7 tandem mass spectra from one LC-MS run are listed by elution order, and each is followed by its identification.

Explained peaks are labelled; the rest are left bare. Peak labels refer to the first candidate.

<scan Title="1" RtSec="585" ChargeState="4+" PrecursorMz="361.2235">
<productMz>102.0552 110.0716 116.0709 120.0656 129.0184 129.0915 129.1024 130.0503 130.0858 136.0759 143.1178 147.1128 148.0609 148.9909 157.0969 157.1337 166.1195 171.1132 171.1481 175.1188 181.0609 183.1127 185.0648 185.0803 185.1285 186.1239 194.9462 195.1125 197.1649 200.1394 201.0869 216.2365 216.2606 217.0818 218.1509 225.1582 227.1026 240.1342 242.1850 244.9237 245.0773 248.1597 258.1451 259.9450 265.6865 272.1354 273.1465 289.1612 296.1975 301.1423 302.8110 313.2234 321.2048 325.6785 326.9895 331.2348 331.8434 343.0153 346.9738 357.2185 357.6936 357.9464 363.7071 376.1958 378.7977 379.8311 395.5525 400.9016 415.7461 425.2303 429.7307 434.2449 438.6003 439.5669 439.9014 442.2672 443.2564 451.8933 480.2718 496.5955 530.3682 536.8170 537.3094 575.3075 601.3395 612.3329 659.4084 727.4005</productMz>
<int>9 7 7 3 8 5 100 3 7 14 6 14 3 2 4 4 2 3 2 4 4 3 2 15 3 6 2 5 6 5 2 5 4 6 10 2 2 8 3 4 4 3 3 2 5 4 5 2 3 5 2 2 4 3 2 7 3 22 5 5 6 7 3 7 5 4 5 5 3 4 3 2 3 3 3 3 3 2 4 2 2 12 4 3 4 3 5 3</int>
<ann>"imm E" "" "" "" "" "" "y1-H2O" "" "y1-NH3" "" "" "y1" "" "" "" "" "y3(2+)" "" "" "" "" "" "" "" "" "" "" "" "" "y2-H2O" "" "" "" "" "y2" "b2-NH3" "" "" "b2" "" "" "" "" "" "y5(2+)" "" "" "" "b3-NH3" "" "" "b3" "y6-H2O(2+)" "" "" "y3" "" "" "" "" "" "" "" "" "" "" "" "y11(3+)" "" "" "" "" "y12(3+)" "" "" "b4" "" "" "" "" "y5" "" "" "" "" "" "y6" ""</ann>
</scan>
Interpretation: KLAEKNVEAKIAK 0.99

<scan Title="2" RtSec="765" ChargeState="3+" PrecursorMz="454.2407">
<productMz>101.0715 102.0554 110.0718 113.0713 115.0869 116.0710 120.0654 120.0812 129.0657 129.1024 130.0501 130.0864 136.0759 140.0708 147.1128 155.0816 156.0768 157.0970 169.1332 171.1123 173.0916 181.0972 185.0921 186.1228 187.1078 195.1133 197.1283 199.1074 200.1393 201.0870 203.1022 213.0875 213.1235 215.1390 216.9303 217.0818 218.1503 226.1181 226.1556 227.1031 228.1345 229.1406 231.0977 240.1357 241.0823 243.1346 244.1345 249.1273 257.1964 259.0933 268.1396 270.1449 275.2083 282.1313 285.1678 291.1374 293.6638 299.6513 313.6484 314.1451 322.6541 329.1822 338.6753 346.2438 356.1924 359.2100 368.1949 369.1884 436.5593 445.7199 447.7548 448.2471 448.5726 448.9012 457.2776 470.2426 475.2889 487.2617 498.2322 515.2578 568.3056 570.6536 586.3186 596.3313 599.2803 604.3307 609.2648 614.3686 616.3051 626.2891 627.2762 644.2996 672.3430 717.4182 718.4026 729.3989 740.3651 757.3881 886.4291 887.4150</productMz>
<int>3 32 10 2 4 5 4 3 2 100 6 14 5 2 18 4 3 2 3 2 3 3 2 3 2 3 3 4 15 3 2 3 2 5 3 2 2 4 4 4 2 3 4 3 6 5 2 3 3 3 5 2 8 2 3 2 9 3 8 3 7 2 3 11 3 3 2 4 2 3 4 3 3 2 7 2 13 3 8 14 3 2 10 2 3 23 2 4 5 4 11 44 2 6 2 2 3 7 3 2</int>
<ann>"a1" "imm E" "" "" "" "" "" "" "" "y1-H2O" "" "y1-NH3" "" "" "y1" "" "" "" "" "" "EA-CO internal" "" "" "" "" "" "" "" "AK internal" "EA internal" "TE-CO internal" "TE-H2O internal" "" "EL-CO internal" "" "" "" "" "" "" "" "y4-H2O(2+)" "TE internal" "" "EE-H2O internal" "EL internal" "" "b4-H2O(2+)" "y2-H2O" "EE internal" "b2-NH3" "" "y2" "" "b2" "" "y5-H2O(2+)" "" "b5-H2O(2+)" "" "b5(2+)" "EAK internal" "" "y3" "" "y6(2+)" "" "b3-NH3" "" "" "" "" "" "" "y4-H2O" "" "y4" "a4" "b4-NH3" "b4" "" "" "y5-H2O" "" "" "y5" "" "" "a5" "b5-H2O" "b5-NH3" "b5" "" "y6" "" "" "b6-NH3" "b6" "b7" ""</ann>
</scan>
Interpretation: QRTEELEEAKK 0.99

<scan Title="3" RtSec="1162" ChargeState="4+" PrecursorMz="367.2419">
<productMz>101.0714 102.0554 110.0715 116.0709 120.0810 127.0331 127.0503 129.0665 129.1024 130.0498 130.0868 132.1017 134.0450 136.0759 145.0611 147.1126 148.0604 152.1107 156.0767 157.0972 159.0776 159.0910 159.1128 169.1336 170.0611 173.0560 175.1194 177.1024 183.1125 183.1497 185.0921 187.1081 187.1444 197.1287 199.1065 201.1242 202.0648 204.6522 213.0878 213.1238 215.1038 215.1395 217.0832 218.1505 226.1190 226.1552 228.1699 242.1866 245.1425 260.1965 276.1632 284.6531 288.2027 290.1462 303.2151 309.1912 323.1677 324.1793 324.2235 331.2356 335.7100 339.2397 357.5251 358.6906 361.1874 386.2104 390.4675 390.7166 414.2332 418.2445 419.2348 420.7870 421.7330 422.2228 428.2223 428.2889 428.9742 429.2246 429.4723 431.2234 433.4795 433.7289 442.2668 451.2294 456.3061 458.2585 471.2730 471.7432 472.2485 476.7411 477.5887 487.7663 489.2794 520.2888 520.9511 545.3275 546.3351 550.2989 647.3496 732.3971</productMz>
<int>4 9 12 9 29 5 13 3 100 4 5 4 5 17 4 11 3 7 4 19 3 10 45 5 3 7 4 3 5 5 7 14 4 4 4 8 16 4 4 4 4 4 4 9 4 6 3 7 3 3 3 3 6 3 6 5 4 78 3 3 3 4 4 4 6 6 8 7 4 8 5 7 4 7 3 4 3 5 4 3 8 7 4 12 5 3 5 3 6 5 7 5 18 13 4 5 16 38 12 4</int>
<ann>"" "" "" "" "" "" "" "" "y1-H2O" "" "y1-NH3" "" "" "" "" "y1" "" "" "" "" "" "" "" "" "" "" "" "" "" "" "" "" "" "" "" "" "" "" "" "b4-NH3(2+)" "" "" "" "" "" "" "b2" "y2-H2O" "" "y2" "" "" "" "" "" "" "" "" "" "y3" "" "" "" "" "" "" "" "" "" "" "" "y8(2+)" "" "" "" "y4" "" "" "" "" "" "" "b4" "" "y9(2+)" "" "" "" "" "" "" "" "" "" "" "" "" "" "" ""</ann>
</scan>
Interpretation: KVVDLAGVKKPALK 0.90

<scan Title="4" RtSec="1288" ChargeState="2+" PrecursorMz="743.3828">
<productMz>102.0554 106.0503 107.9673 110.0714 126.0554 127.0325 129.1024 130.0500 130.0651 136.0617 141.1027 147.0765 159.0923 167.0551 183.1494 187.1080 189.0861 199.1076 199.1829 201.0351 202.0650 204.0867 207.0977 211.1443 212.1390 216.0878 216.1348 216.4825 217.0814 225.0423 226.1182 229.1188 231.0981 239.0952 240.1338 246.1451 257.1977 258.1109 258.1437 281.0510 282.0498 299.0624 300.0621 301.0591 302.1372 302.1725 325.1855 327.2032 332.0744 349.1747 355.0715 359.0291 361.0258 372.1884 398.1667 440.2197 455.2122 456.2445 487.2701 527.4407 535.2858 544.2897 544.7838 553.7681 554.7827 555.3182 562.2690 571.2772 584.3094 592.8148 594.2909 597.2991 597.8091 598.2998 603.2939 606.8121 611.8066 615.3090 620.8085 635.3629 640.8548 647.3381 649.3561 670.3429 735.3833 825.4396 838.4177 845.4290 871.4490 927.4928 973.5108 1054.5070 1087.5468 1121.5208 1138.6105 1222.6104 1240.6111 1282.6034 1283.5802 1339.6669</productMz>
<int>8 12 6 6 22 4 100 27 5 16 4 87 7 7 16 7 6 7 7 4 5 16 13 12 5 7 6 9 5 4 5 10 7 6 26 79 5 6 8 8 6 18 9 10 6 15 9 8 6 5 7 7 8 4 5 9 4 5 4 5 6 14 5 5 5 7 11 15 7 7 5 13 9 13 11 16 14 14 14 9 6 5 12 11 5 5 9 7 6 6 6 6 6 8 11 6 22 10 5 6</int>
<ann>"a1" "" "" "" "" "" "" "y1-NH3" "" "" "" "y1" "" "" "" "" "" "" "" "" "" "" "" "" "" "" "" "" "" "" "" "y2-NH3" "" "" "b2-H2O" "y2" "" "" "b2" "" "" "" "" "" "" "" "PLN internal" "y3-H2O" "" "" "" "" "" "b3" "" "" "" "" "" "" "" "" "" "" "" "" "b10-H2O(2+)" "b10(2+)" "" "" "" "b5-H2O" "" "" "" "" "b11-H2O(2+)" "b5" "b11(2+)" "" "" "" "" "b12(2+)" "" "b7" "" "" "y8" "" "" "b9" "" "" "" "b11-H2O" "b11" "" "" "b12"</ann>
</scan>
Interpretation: EKNKDPLNDSVVQ 0.98

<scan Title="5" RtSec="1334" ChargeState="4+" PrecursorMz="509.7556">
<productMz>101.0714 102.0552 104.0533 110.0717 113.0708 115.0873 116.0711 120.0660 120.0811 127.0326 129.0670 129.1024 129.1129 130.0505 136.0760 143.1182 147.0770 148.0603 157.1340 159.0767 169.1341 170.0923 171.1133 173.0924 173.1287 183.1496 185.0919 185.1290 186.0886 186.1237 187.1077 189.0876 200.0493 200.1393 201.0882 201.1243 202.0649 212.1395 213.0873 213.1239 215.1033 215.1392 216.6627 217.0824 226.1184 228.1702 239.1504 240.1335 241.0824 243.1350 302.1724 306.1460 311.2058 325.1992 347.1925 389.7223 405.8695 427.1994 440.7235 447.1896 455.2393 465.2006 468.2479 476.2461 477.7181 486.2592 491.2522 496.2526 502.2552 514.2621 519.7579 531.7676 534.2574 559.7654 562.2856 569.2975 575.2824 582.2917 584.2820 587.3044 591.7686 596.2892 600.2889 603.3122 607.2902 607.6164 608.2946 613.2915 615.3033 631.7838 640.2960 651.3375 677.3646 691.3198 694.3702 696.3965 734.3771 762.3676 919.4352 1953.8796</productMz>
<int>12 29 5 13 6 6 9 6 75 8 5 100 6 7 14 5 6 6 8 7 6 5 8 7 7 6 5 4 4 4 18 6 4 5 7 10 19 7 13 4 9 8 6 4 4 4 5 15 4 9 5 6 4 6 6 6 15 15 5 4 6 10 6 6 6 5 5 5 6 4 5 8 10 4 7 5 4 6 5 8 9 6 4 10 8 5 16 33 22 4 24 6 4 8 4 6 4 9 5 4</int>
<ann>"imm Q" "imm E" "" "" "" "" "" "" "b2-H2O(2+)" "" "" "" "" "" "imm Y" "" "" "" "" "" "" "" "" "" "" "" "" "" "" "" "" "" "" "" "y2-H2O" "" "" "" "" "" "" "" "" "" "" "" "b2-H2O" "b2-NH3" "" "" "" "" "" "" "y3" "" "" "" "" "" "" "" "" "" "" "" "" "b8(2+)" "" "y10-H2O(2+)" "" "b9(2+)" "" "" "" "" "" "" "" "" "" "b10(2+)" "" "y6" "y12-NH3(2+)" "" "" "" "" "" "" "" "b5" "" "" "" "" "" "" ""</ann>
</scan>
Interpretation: KQKYEEGQAELEGAQKEA 0.90

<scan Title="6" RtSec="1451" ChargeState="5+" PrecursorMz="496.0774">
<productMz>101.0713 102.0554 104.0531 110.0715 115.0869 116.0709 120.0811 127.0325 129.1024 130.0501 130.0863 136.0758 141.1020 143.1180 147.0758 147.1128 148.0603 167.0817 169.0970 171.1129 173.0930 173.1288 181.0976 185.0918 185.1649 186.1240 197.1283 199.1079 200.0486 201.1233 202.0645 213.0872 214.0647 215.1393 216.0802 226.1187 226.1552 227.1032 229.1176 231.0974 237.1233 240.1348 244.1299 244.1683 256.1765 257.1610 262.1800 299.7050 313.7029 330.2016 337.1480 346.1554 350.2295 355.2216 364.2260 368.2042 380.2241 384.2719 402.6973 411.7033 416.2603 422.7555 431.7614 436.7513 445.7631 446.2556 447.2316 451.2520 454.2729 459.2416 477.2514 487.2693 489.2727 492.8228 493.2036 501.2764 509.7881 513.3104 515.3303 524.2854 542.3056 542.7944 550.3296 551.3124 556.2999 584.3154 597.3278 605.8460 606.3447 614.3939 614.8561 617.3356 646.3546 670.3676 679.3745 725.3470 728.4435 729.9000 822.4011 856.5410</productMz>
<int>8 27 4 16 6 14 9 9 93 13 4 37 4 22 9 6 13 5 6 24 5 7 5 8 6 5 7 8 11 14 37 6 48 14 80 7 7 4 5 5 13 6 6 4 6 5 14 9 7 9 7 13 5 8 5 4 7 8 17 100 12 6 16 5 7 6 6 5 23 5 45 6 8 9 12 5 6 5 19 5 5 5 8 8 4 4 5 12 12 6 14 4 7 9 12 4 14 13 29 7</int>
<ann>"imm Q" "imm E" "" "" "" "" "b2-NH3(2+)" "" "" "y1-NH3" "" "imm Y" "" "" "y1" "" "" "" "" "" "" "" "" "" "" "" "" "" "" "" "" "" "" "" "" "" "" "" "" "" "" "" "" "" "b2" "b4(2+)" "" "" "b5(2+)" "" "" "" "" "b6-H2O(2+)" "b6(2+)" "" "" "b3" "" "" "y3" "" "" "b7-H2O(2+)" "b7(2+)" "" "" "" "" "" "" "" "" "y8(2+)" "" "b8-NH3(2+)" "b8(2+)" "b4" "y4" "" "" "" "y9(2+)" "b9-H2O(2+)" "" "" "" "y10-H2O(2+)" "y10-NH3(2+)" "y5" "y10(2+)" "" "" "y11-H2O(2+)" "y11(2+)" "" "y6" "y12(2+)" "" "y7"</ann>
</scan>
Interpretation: RVKELTYQTEEDKKNVVRLQ 0.99

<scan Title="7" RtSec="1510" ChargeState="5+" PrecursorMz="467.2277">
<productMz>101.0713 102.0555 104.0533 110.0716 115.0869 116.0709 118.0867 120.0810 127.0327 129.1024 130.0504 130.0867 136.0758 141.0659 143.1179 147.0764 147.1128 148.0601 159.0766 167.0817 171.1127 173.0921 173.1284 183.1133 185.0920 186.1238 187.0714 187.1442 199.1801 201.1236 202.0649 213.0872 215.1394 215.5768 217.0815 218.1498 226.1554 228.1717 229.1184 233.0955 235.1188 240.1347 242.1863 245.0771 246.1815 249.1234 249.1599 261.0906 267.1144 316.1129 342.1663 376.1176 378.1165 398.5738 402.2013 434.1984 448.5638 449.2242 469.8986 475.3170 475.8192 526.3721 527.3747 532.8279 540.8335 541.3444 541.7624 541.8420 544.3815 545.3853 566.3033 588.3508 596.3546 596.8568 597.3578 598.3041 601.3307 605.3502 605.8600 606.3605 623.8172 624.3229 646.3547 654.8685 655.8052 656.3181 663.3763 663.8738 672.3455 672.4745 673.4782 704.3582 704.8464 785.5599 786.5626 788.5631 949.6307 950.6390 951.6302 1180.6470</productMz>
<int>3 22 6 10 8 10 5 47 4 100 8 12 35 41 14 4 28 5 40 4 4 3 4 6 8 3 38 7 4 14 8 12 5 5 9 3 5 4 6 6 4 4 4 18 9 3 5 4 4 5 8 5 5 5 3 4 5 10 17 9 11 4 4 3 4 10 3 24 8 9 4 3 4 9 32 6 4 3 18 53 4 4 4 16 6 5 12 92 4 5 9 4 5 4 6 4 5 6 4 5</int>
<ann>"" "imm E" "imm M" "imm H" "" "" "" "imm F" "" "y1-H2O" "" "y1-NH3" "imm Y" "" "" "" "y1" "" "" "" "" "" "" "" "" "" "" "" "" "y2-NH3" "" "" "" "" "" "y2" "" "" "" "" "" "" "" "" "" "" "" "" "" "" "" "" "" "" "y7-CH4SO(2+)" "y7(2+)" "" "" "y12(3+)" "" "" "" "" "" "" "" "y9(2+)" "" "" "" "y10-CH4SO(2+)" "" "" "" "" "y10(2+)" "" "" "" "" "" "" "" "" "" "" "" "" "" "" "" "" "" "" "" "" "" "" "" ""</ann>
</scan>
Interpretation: YKVEEEFPDLSKHNNHM[+15.9949]AK 0.90

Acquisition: Taxonomy: Siniperca chuatsi. Conditions of this sample: material: fermented fish (Chouguiyu); treatment: spontaneous fermentation; time: 8 days fermentation; extract: peptide extract (0.01 M HCl, ethanol deproteinised). Was there a digestion step? No, the peptides were measured without protease treatment. The spectra come from Q Exactive HF, and fragmentation was by HCD.